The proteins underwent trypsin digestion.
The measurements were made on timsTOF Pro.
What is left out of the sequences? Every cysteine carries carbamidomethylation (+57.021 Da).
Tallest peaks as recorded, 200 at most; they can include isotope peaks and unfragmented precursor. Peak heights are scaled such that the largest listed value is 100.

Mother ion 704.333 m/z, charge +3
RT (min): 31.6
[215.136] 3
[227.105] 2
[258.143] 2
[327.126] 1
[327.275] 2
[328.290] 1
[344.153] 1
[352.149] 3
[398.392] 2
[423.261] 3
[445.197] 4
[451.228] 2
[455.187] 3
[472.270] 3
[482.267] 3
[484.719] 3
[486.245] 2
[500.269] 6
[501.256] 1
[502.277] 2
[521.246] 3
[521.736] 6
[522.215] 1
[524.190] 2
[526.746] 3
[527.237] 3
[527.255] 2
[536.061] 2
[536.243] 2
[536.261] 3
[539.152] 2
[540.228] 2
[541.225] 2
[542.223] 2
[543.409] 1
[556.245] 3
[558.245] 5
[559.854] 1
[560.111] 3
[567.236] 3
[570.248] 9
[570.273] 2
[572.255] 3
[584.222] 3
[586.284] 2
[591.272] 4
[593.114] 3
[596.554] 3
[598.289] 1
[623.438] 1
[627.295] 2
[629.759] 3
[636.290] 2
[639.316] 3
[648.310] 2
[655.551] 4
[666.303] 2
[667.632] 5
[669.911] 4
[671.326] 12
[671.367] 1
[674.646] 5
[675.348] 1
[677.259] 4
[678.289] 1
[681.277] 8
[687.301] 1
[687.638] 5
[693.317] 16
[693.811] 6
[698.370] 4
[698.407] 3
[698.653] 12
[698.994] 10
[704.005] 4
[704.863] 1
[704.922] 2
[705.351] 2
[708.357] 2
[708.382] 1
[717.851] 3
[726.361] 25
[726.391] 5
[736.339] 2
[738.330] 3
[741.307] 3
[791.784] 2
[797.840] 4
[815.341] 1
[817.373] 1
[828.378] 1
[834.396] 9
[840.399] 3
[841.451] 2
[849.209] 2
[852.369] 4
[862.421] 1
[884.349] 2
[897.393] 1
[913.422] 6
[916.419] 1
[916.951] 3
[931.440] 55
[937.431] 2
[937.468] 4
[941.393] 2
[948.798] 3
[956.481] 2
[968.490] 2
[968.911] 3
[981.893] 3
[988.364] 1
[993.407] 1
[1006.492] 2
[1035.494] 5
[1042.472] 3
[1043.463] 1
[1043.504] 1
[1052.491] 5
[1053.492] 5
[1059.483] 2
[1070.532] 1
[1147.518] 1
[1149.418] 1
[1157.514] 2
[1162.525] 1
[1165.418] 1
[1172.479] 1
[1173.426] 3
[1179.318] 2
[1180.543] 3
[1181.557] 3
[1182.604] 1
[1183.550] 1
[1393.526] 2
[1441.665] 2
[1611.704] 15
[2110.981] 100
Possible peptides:
* KEELPEPNDQPYINHCK (confidence 0.99)
Modifications: only the fixed ones
Formula: C91H139N25O31S
Explained intensity: 57%
Cleavages seen: 9 of 16
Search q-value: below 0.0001
Precursor neutral mass: 2109.977 Da
Peak annotations:
mz,ion
2110.981,precursor
931.440,y7
726.361,b6
693.317,y11²⁺
1611.704,y13
671.326,y5
698.653,precursor-NH3³⁺
698.994,precursor-NH3³⁺ isotope
834.396,y6
681.277,internal PEPNDQ
500.269,b4
521.736,y8-NH3²⁺
558.245,y4
1052.491,b9
1053.492,b9 isotope
698.370,a6
937.468,b8
797.840,y13-NH3²⁺
526.746,b9²⁺
1042.472,y8-NH3
1180.543,b10
455.187,internal PNDQ
639.316,b11²⁺
482.267,b4-H2O
1181.557,b10 isotope
258.143,b2
708.357,b6-H2O
1157.514,y9-NH3
1059.483,y8
1162.525,b10-H2O
817.373,y6-NH3